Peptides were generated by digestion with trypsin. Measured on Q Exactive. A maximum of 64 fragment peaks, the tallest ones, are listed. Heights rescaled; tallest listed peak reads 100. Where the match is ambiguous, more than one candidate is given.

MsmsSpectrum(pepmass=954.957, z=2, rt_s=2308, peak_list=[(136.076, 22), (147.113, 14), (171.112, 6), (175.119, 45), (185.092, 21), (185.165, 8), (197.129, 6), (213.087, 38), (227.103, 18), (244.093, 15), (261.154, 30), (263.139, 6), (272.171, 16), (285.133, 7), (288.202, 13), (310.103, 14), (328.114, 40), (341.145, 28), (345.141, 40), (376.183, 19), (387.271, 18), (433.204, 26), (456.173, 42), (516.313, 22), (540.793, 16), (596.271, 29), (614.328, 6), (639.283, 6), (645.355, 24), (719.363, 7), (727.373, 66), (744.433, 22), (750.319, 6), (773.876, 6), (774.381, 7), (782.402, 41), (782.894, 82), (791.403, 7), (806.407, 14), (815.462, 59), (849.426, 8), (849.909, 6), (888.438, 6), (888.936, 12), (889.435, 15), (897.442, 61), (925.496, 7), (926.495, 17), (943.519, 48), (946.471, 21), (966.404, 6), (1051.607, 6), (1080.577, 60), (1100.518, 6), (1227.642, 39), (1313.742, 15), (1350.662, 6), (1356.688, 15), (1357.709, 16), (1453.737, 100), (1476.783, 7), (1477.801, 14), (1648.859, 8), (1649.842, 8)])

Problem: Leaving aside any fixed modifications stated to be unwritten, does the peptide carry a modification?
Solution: No modifications to list.

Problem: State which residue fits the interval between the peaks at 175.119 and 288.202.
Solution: The gap comes to 113.083. The residue that fits is leucine or isoleucine (L/I), residue mass 113.084.

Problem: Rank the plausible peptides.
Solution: DPDQPEFHQAVEEVLR (99%)

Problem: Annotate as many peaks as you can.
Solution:
AV internal	171.112
y1	175.119
a2	185.092
b2	213.087
PE internal	227.103
DQ internal	244.093
FH internal	285.133
y2	288.202
b3-H2O	310.103
b3	328.114
PDQ internal	341.145
y3	387.271
b4	456.173
y4	516.313
y9++	540.793
y10++	614.328
PEFHQ internal	639.283
y5	645.355
y12++	727.373
y13-H2O++	782.402
y13-NH3++	782.894
y13++	791.403
y7	815.462
y15-H2O++	888.438
y15-NH3++	888.936
y15-NH3++ iso1	889.435
y15++	897.442
y8-NH3	926.495
y8	943.519
y9	1080.577
y10	1227.642
y11	1356.688
y12	1453.737

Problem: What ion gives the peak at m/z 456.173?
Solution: m/z 456.173 is labelled b4, which refers to the first 4 residues (DPDQ), charge 1+.

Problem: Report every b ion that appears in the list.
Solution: b2, b3 and b4.

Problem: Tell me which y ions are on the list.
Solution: y1, y2, y3, y4, y5, y7, y8, y9, y10, y11, y12, y13 and y15.